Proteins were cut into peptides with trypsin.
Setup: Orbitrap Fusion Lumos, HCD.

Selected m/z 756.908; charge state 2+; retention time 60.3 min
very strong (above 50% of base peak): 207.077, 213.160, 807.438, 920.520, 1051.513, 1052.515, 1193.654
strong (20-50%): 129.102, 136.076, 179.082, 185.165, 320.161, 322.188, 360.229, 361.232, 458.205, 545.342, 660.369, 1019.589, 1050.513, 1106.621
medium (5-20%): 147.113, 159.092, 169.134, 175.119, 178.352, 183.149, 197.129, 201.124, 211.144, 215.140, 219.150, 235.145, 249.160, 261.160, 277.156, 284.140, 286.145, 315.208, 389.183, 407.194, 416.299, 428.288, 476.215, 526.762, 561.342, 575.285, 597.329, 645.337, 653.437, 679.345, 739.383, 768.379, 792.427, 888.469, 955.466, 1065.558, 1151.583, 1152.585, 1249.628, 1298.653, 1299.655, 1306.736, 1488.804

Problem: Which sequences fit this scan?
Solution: [+43.0058]-YLSSVLFDELRK (confidence 85%)

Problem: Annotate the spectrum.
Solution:
129.102  y1-H2O
136.076  imm Y
147.113  y1
179.082  a1
185.165  VL-CO internal
201.124  LS internal
207.077  b1
213.160  VL internal
261.160  LF internal
320.161  b2
360.229  VLF internal
389.183  b3-H2O
407.194  b3
416.299  y3
476.215  b4-H2O
545.342  y4
575.285  b5-H2O
597.329  y10^2
660.369  y5
807.438  y6
920.520  y7
1019.589  y8
1106.621  y9
1193.654  y10
1306.736  y11

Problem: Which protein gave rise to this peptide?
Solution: Bifunctional L-3-cyanoalanine synthase/cysteine synthase C1, mitochondrial (CYSC1, Q9S757), residues 346 to 357 (other genes whose proteins hold it: 1).

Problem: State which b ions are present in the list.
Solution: b1, b2 and b3.